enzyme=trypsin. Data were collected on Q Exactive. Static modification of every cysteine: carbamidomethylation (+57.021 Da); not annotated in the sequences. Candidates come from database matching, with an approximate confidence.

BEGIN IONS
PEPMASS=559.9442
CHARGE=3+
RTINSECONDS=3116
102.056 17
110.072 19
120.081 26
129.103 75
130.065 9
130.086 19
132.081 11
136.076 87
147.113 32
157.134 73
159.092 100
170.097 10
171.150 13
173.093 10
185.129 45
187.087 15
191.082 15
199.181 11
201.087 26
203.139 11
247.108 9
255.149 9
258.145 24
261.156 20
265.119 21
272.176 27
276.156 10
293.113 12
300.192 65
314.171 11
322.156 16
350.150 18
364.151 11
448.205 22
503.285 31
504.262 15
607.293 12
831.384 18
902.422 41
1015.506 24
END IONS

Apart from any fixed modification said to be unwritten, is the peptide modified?
No reportable modification.

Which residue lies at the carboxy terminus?
The residue is lysine (K).

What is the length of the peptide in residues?
Residue count: 14.

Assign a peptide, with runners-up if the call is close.
LAEYWIASHTTEEK [99%]

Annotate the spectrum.
147.113 y1 | 276.156 y2 | 607.293 y5 | 831.384 y7 | 902.422 y8 | 1015.506 y9 | 185.129 b2 | 314.171 b3 | 129.103 y1-18 | 130.086 y1-17 | 258.145 y2-18 | 157.134 a2 | 173.093 internal AE-28 | 201.087 internal AE | 265.119 internal EY-28 | 293.113 internal EY | 322.156 internal YW-28 | 350.150 internal YW | 364.151 internal AEY | 102.056 imm. E | 110.072 imm. H | 136.076 imm. Y | 159.092 imm. W

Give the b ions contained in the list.
b2 and b3.

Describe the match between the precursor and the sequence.
We calculate m/z 559.9421, so the error is +3.7 ppm.

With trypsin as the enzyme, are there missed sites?
Zero.

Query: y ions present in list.
y1, y2, y5, y7, y8 and y9.